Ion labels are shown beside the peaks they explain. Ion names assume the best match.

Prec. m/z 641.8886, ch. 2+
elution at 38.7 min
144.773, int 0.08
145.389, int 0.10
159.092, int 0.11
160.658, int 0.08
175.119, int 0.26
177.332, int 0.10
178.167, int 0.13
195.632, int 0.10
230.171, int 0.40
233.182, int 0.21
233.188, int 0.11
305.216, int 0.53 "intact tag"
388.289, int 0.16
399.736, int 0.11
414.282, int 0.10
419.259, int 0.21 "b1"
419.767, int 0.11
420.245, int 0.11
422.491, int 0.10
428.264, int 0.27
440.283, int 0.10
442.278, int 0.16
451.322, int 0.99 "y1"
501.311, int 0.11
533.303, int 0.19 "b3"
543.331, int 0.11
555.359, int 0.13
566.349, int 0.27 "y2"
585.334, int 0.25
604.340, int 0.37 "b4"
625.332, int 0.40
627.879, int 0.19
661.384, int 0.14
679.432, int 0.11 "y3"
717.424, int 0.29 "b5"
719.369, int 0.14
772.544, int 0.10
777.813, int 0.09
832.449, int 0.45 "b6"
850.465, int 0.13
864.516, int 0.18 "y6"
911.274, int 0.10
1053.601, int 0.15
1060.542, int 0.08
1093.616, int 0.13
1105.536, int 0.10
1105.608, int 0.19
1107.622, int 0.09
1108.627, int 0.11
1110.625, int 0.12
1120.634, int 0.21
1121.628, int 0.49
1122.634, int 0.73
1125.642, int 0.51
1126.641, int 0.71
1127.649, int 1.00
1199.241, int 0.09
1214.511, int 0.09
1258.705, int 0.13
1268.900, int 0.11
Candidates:
#1 (+304.21)-NGGAIDK(+304.21) 0.95
Theoretical neutral mass: 1281.7538 Da; Bonds covered: 5 of 6; From protein: UBX domain-containing protein 7 (Ubxn7, Q6P5G6); Organism: Mus musculus; Observed mass: 1281.763 Da; Residues whose order the peaks leave open: none

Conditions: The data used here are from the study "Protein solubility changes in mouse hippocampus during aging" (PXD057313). Species of origin: Mus musculus. Protein digestion was performed with trypsin. Instrument and fragmentation method: Orbitrap Exploris 480, HCD.